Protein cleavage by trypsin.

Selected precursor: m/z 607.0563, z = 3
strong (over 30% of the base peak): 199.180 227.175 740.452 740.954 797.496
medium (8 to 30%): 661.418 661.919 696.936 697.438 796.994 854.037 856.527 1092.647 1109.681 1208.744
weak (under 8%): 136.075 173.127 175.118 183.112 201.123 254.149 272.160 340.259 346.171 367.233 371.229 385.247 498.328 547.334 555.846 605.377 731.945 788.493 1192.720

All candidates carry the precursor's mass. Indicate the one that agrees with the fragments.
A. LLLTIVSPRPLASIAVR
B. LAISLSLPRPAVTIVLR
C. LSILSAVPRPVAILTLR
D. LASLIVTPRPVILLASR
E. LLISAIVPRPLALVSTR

Option E.

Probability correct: 99%
Ion assignments: 173.13 (int IS-CO) | 175.12 (y(1)) | 183.11 (int IS-H2O) | 199.18 (a(2)) | 201.12 (int IS) | 227.18 (b(2)) | 254.15 (int ISA-H2O) | 272.16 (int ISA) | 340.26 (b(3)) | 346.17 (y(3)-NH3) | 371.23 (int SAIV) | 385.25 (int LISA) | 498.33 (b(5)) | 661.42 (y(12)++) | 696.94 (y(13)++) | 731.95 (y(14)-NH3++) | 740.45 (y(14)++) | 796.99 (y(15)++) | 856.53 (y(8)) | 1092.65 (y(10)-NH3) | 1109.68 (y(10)) | 1208.74 (y(11))